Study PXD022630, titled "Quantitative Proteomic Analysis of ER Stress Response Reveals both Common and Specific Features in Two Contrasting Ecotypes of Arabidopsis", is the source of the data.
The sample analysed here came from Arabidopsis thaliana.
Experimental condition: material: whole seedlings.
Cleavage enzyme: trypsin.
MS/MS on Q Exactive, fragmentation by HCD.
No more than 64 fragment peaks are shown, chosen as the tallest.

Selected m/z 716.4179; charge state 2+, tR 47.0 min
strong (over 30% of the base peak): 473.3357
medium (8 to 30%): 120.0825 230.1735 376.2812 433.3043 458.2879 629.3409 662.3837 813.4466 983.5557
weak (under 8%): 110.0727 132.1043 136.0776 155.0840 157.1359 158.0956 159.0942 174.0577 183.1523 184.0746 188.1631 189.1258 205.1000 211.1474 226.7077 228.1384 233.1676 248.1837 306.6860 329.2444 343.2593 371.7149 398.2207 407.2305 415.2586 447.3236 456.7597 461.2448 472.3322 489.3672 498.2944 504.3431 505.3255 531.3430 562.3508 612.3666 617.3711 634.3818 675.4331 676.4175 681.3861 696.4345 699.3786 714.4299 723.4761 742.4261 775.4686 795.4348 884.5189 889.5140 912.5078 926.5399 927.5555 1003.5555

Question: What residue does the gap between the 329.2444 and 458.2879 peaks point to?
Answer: Gap of 129.0435 observed, consistent with residue mass 129.0426 for glutamate (E).

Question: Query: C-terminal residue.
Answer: It is leucine or isoleucine (L/I).

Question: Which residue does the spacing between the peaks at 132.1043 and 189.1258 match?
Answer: Gap 57.0215: glycine (G), residue mass 57.0215.

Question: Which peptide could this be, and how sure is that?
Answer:
#1 (+229.16)-VEPGSNVAIFGL (secure)

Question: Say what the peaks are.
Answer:
230.1735: cleaved tag
813.4466: b(6)+
120.0825: Imm-F
983.5557: b(8)+
458.2879: b(2)+
912.5078: b(7)+
189.1258: y(2)+
612.3666: b(4)+
329.2444: b(1)+
884.5189: a(7)+
132.1043: y(1)+
795.4348: b(6)-H2O+
681.3861: b(5)-H2O+

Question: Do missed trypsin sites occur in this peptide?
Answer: No missed sites.

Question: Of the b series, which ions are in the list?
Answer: b1, b2, b4, b6, b7 and b8.

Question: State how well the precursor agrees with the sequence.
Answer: The m/z calculates to 716.4059, so the error is +16.8 ppm.